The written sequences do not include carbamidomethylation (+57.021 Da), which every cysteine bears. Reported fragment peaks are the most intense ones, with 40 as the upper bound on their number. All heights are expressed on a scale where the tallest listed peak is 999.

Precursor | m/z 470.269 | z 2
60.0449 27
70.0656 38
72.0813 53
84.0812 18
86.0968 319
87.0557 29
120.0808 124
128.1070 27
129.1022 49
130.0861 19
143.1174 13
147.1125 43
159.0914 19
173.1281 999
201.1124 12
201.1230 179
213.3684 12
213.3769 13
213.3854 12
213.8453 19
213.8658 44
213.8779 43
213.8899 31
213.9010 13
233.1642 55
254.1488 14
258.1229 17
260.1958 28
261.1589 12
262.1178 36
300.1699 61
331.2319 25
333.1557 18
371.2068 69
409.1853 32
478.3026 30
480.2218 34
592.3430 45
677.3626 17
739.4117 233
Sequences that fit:
1. SIFNFALK	99%
Intensity explained: 82% | Bond coverage: 6 of 7 | Protein's organism: Cryptococcus neoformans | Neutral mass: 938.523 Da | Order not shown by the fragments: S1-I2
Identified fragments:
60.04	a1
84.08	Imm-K-NH3
86.10	Imm-L/I
87.06	Imm-N
120.08	Imm-F
129.10	y1-H2O
130.09	y1-NH3
147.11	y1
173.13	a2
201.12	b2
233.16	internal IF-CO
260.20	y2
261.16	internal IF
262.12	internal FN
331.23	y3
333.16	internal NFA
409.19	internal FNF
478.30	y4
480.22	internal FNFA
592.34	y5
739.41	y6

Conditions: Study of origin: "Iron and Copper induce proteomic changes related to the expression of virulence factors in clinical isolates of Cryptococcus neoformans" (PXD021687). The sample was obtained from Cryptococcus neoformans VNI. Proteins were proteolysed with trypsin. Acquisition was done on Q Exactive HF.